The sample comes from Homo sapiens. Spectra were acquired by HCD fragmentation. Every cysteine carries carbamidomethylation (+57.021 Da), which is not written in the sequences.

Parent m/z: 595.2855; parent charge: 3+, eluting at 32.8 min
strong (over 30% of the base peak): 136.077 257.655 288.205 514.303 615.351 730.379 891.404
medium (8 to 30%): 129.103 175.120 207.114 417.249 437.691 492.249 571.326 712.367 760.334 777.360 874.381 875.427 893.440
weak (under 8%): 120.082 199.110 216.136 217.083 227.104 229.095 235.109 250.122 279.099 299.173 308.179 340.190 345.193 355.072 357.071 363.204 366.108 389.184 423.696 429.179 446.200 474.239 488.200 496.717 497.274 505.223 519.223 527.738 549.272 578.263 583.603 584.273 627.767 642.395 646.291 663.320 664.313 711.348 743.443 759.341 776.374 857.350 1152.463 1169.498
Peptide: KSFEGNNNYDTPELR
Confidence in the match: 99%
Not ruled out: none
Modifications: none; Elemental formula: C76H114N22O28; Precursor mass error: +9.7 ppm; Protein match: Neuropilin-1 (NRP1, O14786); Protein's organism: Homo sapiens; Precursor neutral mass: 1782.835 Da
Peak identities: imm. F at 120.082, imm. Y at 136.077, y1 at 175.120, b2-NH3 at 199.110, internal-SF-CO at 207.114, b2 at 216.136, internal-DT at 217.083, internal-PE at 227.104, internal-NN at 229.095, internal-SF at 235.109, y4++ at 257.655, internal-YD at 279.099, y2 at 288.205, y5-H2O++ at 299.173, y5++ at 308.179, internal-PEL at 340.190, b3-H2O at 345.193, b3 at 363.204, b7++ at 389.184, y3 at 417.249, b8-NH3++ at 437.691, b4-H2O at 474.239, b4 at 492.249, y4-NH3 at 497.274, y4 at 514.303, b9-NH3++ at 519.223, b9++ at 527.738, b5 at 549.272, y5 at 615.351, b6-NH3 at 646.291, b6 at 663.320, y6-H2O at 712.367, y6 at 730.379, b7-H2O at 759.341, b7-NH3 at 760.334, b7 at 777.360, b8-NH3 at 874.381, y7-H2O at 875.427, b8 at 891.404, y7 at 893.440, b10-NH3 at 1152.463, b10 at 1169.498